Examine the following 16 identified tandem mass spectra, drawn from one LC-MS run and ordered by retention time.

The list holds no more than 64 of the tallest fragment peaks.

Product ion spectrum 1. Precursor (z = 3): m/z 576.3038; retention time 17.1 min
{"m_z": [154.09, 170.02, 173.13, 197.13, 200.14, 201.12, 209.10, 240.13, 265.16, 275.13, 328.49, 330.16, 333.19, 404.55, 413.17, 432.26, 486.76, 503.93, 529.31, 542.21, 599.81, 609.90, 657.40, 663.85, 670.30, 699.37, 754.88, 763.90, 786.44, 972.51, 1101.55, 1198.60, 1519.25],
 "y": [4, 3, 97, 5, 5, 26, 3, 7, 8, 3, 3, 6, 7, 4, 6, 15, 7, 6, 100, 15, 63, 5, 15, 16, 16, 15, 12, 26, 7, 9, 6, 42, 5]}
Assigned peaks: 173.13 a2; 197.13 int. PV; 200.14 int. AK; 201.12 b2; 265.16 b5++; 330.16 b3; 333.19 y3; 413.17 int. PEGE; 432.26 y4; 486.76 y9++; 529.31 b5; 542.21 int. PEGEE; 599.81 b11++; 657.40 y6; 663.85 y12++; 670.30 int. PEGEEK; 699.37 y13++; 754.88 y14-H2O++; 763.90 y14++; 786.44 y7; 972.51 y9; 1101.55 y10; 1198.60 b11
Shortlist:
* TVEAKPEGEEKPVTGR, 99%
Modifications: none
Chemical formula: C73H123N21O27
Mass error: -0.1 ppm
Order not fixed by the main ion series: T1-V2, G8-E9, T14-R16

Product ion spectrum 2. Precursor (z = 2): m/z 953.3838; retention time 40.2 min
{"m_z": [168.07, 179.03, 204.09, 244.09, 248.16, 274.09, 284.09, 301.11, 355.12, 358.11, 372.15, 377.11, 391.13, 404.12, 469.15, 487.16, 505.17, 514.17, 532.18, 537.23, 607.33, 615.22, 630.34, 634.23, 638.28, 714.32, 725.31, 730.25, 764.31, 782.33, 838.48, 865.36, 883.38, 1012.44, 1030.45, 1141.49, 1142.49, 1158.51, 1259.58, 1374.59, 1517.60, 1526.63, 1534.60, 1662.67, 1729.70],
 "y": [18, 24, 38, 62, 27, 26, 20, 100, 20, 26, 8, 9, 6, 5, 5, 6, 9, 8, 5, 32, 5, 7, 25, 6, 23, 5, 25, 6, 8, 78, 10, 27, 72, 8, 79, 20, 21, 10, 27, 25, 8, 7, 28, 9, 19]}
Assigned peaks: 244.09 b2; 248.16 y2; 284.09 b3-NH3; 301.11 b3; 355.12 b4-NH3; 372.15 b4; 377.11 int. C(cam)DT; 391.13 int. TC(cam)E; 404.12 int. GAC(cam)D; 505.17 int. C(cam)DTQ; 514.17 b5-H2O; 532.18 b5; 537.23 y4; 638.28 y5; 725.31 y6; 730.25 b7-H2O; 782.33 y7; 865.36 y8-H2O; 883.38 y8; 1012.44 y9-H2O; 1030.45 y9; 1141.49 y10-NH3; 1142.49 y10-NH3 isotope; 1158.51 y10; 1374.59 y12; 1517.60 y13-NH3; 1534.60 y13; 1662.67 y15
Shortlist:
* DQGAC(cam)DTQFTGSTC(cam)ETK, 99%
Modifications: carbamidomethylation on C5 and carbamidomethylation on C14
Chemical formula: C74H116N22O33S2
Mass error: +0.7 ppm
Order not fixed by the main ion series: D1-Q2, D6-T7, C14-E15, T16-K17

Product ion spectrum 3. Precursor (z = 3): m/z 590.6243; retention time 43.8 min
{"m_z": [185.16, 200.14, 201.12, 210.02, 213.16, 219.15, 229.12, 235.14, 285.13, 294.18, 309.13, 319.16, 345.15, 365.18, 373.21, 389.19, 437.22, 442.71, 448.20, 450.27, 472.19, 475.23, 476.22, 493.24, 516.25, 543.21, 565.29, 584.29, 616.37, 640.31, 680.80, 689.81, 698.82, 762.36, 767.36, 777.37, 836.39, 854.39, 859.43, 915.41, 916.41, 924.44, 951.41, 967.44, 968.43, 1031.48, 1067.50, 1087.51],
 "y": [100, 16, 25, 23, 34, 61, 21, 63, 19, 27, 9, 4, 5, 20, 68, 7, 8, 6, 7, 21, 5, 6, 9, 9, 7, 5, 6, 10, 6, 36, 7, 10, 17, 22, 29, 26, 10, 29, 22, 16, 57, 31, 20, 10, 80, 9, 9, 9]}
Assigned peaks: 219.15 a2; 309.13 int. GNH; 365.18 y3; 389.19 y6++; 437.22 int. KGNH; 448.20 int. HYF; 472.19 int. GNHY; 475.23 y4-H2O; 476.22 y4-NH3; 493.24 y4; 640.31 y5; 762.36 y12++; 777.37 y6; 924.44 y7; 1087.51 y8
Shortlist:
* VFKGNHYFHFQSMK, 99%
Modifications: none
Chemical formula: C84H116N22O19S
Mass error: +0.2 ppm
Order not fixed by the main ion series: V1-F2, K3-H6, S12-K14

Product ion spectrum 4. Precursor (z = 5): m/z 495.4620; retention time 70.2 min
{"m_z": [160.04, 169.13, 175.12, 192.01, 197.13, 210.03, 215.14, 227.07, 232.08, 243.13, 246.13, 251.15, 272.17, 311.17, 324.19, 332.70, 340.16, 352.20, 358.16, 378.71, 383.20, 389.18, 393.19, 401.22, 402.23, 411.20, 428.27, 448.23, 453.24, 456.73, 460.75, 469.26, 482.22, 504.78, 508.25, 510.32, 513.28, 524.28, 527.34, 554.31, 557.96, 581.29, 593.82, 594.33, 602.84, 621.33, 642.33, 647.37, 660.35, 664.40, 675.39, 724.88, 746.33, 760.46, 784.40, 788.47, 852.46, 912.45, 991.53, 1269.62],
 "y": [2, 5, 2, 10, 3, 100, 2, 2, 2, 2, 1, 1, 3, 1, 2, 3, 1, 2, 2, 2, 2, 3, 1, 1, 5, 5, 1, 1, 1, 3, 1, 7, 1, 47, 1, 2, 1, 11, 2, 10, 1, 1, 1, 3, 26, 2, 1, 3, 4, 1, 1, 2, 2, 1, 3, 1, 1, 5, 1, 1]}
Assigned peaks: 169.13 int. PV-CO; 175.12 y1; 197.13 int. PV; 215.14 int. LE-CO; 232.08 int. AC(cam); 243.13 int. LE; 251.15 int. HI; 272.17 y2; 311.17 b6++; 324.19 y5-NH3++; 332.70 y5++; 340.16 int. TTH; 352.20 int. THI; 358.16 int. LED; 383.20 a4; 389.18 int. PYQ; 393.19 b4-H2O; 402.23 y10+++; 411.20 b4; 428.27 y3; 453.24 int. TTHI; 456.73 b8++; 460.75 y7-NH3++; 469.26 y7++; 482.22 int. AC(cam)LH; 504.78 y8++; 510.32 y4-NH3; 513.28 b9++; 524.28 b5; 527.34 y4; 554.31 y9++; 594.33 y10-NH3++; 602.84 y10++; 621.33 b6; 647.37 y5-NH3; 660.35 y11++; 664.40 y5; 724.88 y12++; 746.33 int. PYQLED; 760.46 y6-NH3; 784.40 b7; 912.45 b8; 991.53 y8-NH3; 1269.62 b11
Shortlist:
* ATTHIPYQLEDPVAC(cam)LHVRPR, 99%
Modifications: carbamidomethylation on C15
Chemical formula: C109H173N33O31S
Mass error: +1.6 ppm
Order not fixed by the main ion series: A1-H4, C15-L16

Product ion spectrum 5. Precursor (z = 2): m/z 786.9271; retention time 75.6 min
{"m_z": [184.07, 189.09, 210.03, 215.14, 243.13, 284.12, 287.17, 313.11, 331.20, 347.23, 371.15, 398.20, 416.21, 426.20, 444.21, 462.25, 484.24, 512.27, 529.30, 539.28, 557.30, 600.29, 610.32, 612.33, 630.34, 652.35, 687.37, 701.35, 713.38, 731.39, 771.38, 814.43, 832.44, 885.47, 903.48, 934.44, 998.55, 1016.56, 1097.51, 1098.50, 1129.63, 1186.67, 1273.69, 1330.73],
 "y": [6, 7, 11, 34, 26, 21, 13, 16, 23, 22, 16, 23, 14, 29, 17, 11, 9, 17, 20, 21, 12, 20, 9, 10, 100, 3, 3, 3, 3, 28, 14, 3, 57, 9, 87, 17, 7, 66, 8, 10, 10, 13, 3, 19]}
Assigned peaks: 215.14 a2; 243.13 b2; 284.12 int. PAD; 347.23 y3; 371.15 int. PADS; 416.21 a5; 426.20 b5-H2O; 444.21 b5; 462.25 y4; 484.24 int. PADSI; 529.30 a6; 539.28 b6-H2O; 557.30 b6; 612.33 y6-H2O; 630.34 y6; 713.38 y7-H2O; 731.39 y7; 814.43 y8-H2O; 832.44 y8; 885.47 y9-H2O; 903.48 y9; 998.55 y10-H2O; 1016.56 y10; 1129.63 y11; 1186.67 y12; 1273.69 y13; 1330.73 y14
Shortlist:
* IEGSGLLATTPADSIK, 99%
Modifications: none
Chemical formula: C68H117N17O25
Mass error: -0.6 ppm
Order not fixed by the main ion series: I1-E2, P11-A12, S14-K16

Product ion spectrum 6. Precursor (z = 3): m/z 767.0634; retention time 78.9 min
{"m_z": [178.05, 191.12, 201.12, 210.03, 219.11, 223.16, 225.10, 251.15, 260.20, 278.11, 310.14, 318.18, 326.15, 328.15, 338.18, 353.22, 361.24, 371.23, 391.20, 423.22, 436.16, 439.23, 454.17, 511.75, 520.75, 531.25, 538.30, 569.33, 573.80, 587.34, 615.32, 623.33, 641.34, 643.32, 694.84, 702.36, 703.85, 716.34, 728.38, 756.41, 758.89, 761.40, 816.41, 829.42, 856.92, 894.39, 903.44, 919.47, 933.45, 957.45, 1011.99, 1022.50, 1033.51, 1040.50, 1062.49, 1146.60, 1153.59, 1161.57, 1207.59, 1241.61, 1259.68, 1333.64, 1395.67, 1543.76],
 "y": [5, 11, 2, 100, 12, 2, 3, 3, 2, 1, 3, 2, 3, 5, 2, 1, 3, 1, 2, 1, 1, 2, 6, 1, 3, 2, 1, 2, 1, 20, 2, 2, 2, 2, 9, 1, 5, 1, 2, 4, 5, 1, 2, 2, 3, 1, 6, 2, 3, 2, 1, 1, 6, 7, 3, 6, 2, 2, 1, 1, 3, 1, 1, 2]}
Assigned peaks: 191.12 a2; 219.11 b2; 260.20 y2; 310.14 int. PET-H2O; 318.18 b3; 326.15 int. TSH; 328.15 int. PET; 338.18 int. SHI; 361.24 y3; 391.20 int. IYN; 439.23 int. TSHI; 454.17 int. HSND; 511.75 y9-H2O++; 520.75 y9++; 569.33 y5-H2O; 573.80 b10++; 587.34 y5; 615.32 a6; 643.32 b6; 702.36 y6; 756.41 b7; 816.41 y7; 856.92 b15++; 903.44 y8; 919.47 b8; 1033.51 b9; 1040.50 y9; 1146.60 b10; 1153.59 y10; 1259.68 b11
Shortlist:
* AFVTSHIYNIIHSNDPETIK, 99%
Modifications: none
Chemical formula: C104H159N27O32
Mass error: +1.7 ppm
Order not fixed by the main ion series: A1-F2, T4-H6, P16-E17, I19-K20

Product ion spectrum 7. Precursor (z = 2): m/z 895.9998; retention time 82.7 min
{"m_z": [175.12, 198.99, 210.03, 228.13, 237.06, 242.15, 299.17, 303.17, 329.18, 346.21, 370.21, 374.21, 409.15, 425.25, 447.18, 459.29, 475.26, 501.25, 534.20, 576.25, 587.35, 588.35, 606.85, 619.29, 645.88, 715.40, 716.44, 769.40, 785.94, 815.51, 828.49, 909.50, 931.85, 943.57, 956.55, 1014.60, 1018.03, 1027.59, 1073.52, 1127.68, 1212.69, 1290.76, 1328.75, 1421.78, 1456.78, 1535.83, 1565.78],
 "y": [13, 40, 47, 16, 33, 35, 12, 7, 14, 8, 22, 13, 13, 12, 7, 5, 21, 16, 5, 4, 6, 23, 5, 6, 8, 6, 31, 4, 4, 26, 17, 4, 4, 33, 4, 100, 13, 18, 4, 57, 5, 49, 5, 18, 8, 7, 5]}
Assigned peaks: 175.12 y1; 228.13 int. LN; 299.17 int. ALN; 303.17 y2; 370.21 b4; 374.21 y3; 409.15 int. NMY; 475.26 y4; 501.25 b5; 588.35 y5; 645.88 y11++; 716.44 y6; 815.51 y7; 943.57 y8; 1014.60 y9; 1127.68 y10; 1290.76 y11; 1421.78 y12; 1535.83 y13
Shortlist:
* AALNMYIAQVKLTAQR, 99%
Modifications: none
Chemical formula: C79H135N23O22S
Mass error: -1.2 ppm
Order not fixed by the main ion series: A1-L3

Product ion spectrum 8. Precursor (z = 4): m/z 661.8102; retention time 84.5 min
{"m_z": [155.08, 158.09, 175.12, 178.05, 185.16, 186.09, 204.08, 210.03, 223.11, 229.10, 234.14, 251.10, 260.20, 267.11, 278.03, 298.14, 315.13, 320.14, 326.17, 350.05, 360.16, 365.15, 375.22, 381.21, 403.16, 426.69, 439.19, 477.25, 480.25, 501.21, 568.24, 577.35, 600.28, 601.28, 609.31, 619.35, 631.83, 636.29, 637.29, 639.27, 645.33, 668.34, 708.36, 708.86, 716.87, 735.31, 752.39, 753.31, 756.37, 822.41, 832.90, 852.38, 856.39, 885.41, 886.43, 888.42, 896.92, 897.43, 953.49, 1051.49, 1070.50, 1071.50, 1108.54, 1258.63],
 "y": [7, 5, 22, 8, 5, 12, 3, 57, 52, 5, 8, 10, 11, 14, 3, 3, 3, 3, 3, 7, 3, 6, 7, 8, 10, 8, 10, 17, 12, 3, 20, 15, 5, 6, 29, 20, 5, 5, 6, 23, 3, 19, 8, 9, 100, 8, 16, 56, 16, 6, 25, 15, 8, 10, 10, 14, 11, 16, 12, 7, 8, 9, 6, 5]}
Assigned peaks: 155.08 int. PG; 158.09 y1-NH3; 175.12 y1; 186.09 int. AN; 267.11 b2; 315.13 int. EAN; 320.14 b6++; 326.17 int. PLD; 426.69 b8++; 439.19 b4; 477.25 y7++; 480.25 int. PGPLD; 568.24 b5; 577.35 y4; 639.27 b6; 668.34 y11++; 708.36 y12-NH3++; 708.86 y12-NH3++ isotope; 716.87 y12++; 735.31 b7-H2O; 752.39 y13++; 753.31 b7; 852.38 b8; 896.92 y15++; 953.49 y7; 1051.49 y8-NH3
Shortlist:
* HETAEANVEC(cam)APGPLDNFDVFRR, 99%
Modifications: carbamidomethylation on C10
Chemical formula: C113H170N34O38S
Mass error: -0.7 ppm
Order not fixed by the main ion series: H1-E2, T3-A4, E9-C10, G13-D16, N17-D19, V20-R22

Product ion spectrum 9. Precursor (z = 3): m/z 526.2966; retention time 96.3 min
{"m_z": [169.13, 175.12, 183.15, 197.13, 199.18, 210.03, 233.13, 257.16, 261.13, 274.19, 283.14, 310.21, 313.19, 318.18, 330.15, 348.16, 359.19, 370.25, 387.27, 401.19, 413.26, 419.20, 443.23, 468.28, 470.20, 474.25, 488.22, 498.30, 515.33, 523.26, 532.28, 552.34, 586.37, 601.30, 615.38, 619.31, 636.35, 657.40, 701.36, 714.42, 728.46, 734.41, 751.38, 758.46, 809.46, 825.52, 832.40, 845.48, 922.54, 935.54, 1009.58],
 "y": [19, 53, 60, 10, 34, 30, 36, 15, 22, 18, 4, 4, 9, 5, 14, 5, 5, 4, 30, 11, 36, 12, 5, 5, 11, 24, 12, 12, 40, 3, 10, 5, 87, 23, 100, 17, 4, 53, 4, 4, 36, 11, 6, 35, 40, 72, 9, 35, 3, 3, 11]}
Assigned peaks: 175.12 y1; 197.13 b2-CH4SO; 233.13 a2; 257.16 y2-NH3; 261.13 b2; 274.19 y2; 313.19 int. AQI; 330.15 b3-H2O; 348.16 b3; 359.19 int. SALS; 370.25 y3-NH3; 387.27 y3; 401.19 b4-H2O; 419.20 b4; 498.30 y4-NH3; 515.33 y4; 532.28 b5; 586.37 y5; 601.30 b6-H2O; 619.31 b6; 657.40 y6; 758.46 y7; 845.48 y8
Shortlist:
* M(ox)LSALSLSTAAQIVR, 99%
Modifications: oxidation on M1
Chemical formula: C67H121N19O22S
Mass error: +1.6 ppm
Order not fixed by the main ion series: M1-L2

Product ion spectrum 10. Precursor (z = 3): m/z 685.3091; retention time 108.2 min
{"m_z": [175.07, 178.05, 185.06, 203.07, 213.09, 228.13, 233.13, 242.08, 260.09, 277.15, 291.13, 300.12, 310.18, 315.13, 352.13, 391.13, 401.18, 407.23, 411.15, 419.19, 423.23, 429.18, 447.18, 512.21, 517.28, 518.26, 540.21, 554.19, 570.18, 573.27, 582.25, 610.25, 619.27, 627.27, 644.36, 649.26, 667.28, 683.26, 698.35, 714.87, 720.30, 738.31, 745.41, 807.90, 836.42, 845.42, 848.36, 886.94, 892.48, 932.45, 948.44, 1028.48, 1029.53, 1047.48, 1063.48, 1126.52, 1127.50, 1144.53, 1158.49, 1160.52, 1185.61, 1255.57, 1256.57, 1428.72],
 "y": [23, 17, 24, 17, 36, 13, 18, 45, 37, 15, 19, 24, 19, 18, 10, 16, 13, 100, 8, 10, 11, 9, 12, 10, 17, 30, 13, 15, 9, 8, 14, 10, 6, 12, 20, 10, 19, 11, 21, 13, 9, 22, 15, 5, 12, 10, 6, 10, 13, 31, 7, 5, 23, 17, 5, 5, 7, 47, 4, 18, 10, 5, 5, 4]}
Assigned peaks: 175.07 a2; 185.06 b2-H2O; 203.07 b2; 213.09 int. PD; 228.13 int. VQ; 242.08 b3-H2O; 260.09 b3; 277.15 int. YL; 300.12 int. PDS; 310.18 y2; 407.23 y3; 447.18 int. PDSF; 517.28 y4-H2O; 518.26 y4-NH3; 570.18 b5; 610.25 int. PDSFY; 619.27 b6-CH4SO; 698.35 y5; 738.31 int. PDSFYQ; 845.42 y6; 932.45 y7; 1047.48 y8; 1126.52 y9-H2O; 1127.50 y9-NH3; 1144.53 y9
Shortlist:
* DSGM(ox)YLVQPDSFYQPYK, 98%
Modifications: oxidation on M4
Chemical formula: C94H132N20O30S
Mass error: -4.1 ppm
Order not fixed by the main ion series: D1-S2, M4-Y5, L6-Q8, Y13-Q14, Y16-K17
Likely interfering peptide: GIITGWGWGVHFTPAESLK [z=3] - 644.36 y6; 745.41 y7; 892.48 y8; 1029.53 y9; 1428.72 y13

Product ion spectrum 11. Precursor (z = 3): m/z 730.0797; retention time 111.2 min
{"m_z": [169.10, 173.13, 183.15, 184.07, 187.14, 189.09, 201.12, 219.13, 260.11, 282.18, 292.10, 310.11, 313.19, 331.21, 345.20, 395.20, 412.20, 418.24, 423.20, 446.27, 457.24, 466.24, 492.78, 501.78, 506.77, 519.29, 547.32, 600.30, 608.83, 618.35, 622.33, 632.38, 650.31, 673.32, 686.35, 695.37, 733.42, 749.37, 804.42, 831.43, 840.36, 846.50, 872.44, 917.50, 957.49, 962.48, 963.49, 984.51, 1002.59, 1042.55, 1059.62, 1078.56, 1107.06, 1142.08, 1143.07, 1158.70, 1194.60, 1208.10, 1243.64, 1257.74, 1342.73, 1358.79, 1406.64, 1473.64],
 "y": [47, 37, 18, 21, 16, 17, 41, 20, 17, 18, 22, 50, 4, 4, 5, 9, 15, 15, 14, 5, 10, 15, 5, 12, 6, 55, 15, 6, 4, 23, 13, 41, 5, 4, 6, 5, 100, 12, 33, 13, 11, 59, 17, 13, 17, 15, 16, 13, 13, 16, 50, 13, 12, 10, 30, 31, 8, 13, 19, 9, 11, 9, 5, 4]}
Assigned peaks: 169.10 b2; 173.13 int. TV-CO; 189.09 int. TS; 201.12 int. TV; 282.18 b3; 313.19 int. VVGG; 331.21 y3; 412.20 int. PWQ; 418.24 y4; 457.24 b8-H2O++; 466.24 b8++; 506.77 b9-H2O++; 519.29 y5; 622.33 b12++; 632.38 y6; 650.31 int. PWQHT; 733.42 y7; 749.37 int. PWQHTV; 846.50 y8; 1002.59 y10; 1059.62 y11; 1158.70 y12; 1243.64 b12; 1257.74 y13; 1342.73 b13; 1358.79 y14
Shortlist:
* APLPWQHTVVGGVLTLTSVGR, 99%
Modifications: none
Chemical formula: C100H162N28O27
Mass error: +0.4 ppm
Order not fixed by the main ion series: A1-P2, P4-H7, V19-R21

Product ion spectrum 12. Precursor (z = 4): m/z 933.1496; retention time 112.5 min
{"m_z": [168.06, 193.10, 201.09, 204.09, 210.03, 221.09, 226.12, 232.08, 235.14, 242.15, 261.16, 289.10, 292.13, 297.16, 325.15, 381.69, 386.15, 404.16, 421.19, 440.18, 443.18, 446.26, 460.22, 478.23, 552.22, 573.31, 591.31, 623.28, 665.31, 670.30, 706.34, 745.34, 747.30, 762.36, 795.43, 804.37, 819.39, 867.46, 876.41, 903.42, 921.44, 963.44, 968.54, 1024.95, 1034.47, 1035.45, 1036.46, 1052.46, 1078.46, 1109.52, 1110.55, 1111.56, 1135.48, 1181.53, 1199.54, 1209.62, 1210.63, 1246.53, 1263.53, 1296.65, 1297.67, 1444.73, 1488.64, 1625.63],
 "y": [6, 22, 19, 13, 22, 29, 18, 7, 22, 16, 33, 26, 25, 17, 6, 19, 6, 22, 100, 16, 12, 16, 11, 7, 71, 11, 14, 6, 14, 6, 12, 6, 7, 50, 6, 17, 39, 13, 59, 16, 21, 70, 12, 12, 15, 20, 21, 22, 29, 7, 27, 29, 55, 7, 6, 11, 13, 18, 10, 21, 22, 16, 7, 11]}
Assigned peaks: 193.10 int. YG-CO; 221.09 int. YG; 232.08 int. C(cam)A; 235.14 a2; 242.15 int. LQ; 261.16 y2; 289.10 int. C(cam)Q; 292.13 int. AGY; 381.69 y6++; 404.16 y3-NH3; 421.19 y3; 460.22 b5-H2O; 478.23 b5; 552.22 y4; 573.31 b6-H2O; 591.31 b6; 623.28 y12-H2O++; 665.31 y5; 706.34 b7; 745.34 y6-NH3; 747.30 y14-NH3++; 762.36 y6; 819.39 y7; 876.41 y8; 903.42 b9-H2O; 921.44 b9; 963.44 y9; 1034.47 b10-H2O; 1035.45 b10-NH3; 1036.46 b10-NH3 isotope; 1052.46 b10; 1078.46 y10; 1135.48 y11; 1181.53 b11-H2O; 1199.54 b11; 1246.53 y12-NH3; 1263.53 y12; 1625.63 y15
Shortlist:
* VYGSAIDNTMFC(cam)AGYLQGGVDSC(cam)QGDSGGPLMC(cam)NK, 99%
Modifications: carbamidomethylation on C12, carbamidomethylation on C23 and carbamidomethylation on C33
Chemical formula: C154H237N43O55S5
Mass error: +0.5 ppm
Order not fixed by the main ion series: V1-A5, N8-T9, C12-V20, D21-C23, N34-K35

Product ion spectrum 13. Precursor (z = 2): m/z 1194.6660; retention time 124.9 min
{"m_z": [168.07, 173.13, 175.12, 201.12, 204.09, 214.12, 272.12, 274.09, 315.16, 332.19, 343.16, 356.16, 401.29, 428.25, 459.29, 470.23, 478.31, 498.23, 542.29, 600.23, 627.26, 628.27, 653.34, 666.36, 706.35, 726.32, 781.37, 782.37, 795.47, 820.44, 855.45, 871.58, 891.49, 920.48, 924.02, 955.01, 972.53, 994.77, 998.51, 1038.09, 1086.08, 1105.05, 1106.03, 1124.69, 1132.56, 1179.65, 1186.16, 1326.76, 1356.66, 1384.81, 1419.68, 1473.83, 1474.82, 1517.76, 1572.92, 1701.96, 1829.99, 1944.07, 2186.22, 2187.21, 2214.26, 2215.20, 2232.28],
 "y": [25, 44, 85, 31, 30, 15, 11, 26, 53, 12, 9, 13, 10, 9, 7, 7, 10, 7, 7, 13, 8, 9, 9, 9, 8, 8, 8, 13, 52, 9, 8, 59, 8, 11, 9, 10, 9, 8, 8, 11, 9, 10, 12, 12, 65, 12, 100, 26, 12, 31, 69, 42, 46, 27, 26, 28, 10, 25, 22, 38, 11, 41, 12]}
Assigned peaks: 173.13 a2; 175.12 y1; 201.12 b2; 315.16 b3; 401.29 y3; 428.25 b4; 470.23 int. NLNQ; 542.29 b5; 782.37 b7-NH3; 795.47 y13++; 871.58 y7; 924.02 y15++; 972.53 y16-NH3++; 1124.69 y9-NH3; 1326.76 y11-NH3; 1473.83 y12-NH3; 1517.76 b13; 1572.92 y13-NH3; 1701.96 y14-NH3
Shortlist:
* SINLNQEVFMANRPFLLLIR, 90%
Modifications: none
Chemical formula: C109H178N30O28S
Mass error: +1.1 ppm
Order not fixed by the main ion series: S1-I2, Q6-E7, V8-R13, P14-L17

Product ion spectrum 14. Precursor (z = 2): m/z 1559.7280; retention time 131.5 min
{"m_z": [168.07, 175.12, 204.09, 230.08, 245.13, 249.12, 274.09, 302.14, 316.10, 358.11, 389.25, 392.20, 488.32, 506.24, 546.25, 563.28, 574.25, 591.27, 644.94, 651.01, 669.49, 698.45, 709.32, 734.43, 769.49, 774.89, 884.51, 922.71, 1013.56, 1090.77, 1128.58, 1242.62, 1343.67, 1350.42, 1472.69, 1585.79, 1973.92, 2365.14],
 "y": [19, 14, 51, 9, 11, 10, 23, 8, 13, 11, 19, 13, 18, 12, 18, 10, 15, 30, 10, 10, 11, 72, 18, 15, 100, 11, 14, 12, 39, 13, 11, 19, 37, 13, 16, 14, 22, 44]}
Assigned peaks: 175.12 y1; 230.08 int. DN; 245.13 int. PF; 249.12 b2; 389.25 y3; 488.32 y4; 506.24 int. PFFN; 574.25 b5-NH3; 591.27 b5; 698.45 y6; 769.49 y7; 884.51 y8; 1013.56 y9; 1128.58 y10; 1242.62 y11; 1343.67 y12; 1472.69 y13; 1585.79 y14; 1973.92 y17
Shortlist:
* FTDNLYPFFNNC(cam)LETNDEDAPIVLTR, 99%
Modifications: carbamidomethylation on C12
Chemical formula: C139H204N34O46S
Mass error: +0.8 ppm
Order not fixed by the main ion series: F1-T2, D3-L5, Y6-F9, N10-C12, P21-I22, L24-T25

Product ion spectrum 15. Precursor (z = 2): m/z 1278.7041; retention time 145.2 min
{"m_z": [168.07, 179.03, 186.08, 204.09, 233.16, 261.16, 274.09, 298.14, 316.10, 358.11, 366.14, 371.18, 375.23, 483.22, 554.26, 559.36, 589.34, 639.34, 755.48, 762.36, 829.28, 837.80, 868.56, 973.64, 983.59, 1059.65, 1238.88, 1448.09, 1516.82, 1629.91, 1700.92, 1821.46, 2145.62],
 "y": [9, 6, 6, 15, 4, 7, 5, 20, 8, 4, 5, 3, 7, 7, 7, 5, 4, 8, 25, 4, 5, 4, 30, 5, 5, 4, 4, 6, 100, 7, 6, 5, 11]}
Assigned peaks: 233.16 a2; 261.16 b2; 298.14 int. PAE; 371.18 int. PLC(cam); 375.23 y3; 483.22 int. PAEGQ; 554.26 int. PAEGQA; 559.36 y5; 755.48 y7; 868.56 y8; 983.59 y9; 1516.82 y13; 1629.91 y14
Shortlist:
* FLLPAEGQALPLC(cam)YDIPVALSLR, 90%
Modifications: carbamidomethylation on C13
Chemical formula: C119H190N28O32S
Mass error: +4.5 ppm
Order not fixed by the main ion series: F1-L2, L3-A9, P11-Y14, P17-V18, A19-L20, S21-R23

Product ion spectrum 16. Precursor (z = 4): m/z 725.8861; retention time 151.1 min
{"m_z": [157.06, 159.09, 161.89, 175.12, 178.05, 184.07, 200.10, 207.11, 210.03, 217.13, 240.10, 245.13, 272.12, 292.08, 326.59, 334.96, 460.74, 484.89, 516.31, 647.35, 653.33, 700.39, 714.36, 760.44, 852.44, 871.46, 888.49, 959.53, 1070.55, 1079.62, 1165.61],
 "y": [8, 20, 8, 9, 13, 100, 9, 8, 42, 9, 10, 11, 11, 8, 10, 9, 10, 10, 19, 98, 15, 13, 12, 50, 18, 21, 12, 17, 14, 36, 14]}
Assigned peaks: 159.09 immonium W; 200.10 int. QA; 217.13 int. IM-CO; 245.13 int. IM; 516.31 y5; 647.35 y6; 700.39 b6; 760.44 y7; 871.46 y8-NH3; 888.49 y8; 959.53 y9; 1070.55 b9; 1165.61 b10-H2O
Shortlist:
* LKTLEDPWSIMLVASEQAQLMANLAK, 90%
Modifications: none
Chemical formula: C129H214N32O39S2
Mass error: -1.2 ppm
Order not fixed by the main ion series: L1-D6, P7-S9, I10-Q17, A22-K26

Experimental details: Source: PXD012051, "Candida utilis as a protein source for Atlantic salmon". The material is from Salmo salar. Conditions of this sample: material: blood plasma. The protein sample was treated with trypsin for digestion. Measured on Q Exactive.